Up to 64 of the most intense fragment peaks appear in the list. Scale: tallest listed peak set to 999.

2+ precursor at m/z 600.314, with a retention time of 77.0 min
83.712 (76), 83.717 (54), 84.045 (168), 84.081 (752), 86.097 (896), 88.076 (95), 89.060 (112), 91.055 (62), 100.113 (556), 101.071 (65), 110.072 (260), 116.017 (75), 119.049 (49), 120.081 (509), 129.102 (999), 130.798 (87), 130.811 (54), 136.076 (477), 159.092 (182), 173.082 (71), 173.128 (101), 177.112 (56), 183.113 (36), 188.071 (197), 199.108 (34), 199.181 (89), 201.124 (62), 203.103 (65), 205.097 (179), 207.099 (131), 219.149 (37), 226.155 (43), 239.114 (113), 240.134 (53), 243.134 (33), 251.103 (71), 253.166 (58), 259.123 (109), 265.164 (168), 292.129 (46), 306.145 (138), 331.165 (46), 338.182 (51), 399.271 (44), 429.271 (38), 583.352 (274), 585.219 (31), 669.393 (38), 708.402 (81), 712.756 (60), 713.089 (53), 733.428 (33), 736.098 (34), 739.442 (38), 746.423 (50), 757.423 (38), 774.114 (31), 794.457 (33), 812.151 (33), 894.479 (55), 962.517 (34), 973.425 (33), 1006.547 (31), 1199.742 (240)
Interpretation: THVKELWTW
Confidence in the match: 0.98
Next best: -
Modified residues: none; Monoisotopic mass: 1198.6135 Da; Matched intensity: 33%; Bonds covered: 5 of 8; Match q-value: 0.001; Source protein: Triple functional domain protein (TRIO, O75962); Precursor neutral mass: 1198.613 Da; Order not fixed by the main ion series: T1-H2, K4-L6
Identified fragments: 205.097 (y1), 306.145 (y2), 239.114 (b2), 338.182 (b3), 708.402 (b6), 894.479 (b7), 84.045 (immonium E-H2O), 84.081 (immonium K-NH3), 86.097 (immonium L/I), 110.072 (immonium H), 159.092 (immonium W)

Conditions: The sample under study is from Homo sapiens. Sample conditions: material: lung tumor tissue; clinical group: non-small cell lung carcinoma; extract: MHC class I immunoprecipitation (W6/32), eluted peptides. No enzymatic digestion preceded the measurement of these peptides. The instrument used was orbitrap.